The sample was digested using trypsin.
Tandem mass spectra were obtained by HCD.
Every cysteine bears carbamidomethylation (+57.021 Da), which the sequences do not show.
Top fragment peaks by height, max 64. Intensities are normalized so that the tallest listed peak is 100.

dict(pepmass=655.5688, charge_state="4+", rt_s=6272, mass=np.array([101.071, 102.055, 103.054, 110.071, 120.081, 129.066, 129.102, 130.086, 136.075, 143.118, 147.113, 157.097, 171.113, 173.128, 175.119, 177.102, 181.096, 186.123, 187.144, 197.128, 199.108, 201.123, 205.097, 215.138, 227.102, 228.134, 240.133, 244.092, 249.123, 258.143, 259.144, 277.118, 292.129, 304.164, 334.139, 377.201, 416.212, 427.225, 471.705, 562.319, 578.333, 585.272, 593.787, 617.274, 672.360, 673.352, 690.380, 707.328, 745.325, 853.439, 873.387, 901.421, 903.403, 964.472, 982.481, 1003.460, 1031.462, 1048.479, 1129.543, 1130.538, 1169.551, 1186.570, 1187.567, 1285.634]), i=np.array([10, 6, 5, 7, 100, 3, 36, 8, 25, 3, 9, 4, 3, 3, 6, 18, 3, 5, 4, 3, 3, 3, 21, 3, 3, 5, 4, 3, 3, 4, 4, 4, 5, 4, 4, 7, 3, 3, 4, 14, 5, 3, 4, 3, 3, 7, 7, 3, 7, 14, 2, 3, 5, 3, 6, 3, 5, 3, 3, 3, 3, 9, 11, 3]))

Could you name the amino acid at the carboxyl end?
Lysine (K)

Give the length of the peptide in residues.
23 residues.

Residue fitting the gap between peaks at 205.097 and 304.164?
The separation is 99.067, consistent with valine (V) at residue mass 99.068.

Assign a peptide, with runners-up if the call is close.
FGVQMDRVDQSAVGFEYQGKTEK
Assignment confidence: confident, 99%

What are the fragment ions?
147.113: y1
377.201: y3
562.319: y5
690.380: y6
853.439: y7
427.225: y7(2+)
982.481: y8
1129.543: y9
1186.570: y10
593.787: y10(2+)
1285.634: y11
205.097: b2
304.164: b3
1048.479: b9
129.102: y1-18
130.086: y1-17
258.143: y2-18
672.360: y6-18
673.352: y6-17
964.472: y8-18
1169.551: y10-17
585.272: y10-17(2+)
1031.462: b9-17
177.102: a2
143.118: internal AV-28
157.097: internal GV
171.113: internal AV
186.123: internal GK
228.134: internal VQ
244.092: internal DQ
249.123: internal FE-28
277.118: internal FE
292.129: internal YQ
334.139: internal GFE
416.212: internal GKTE
101.071: Imm-Q
102.055: Imm-E
120.081: Imm-F
136.075: Imm-Y
1130.538: y9+i
1187.567: y10+i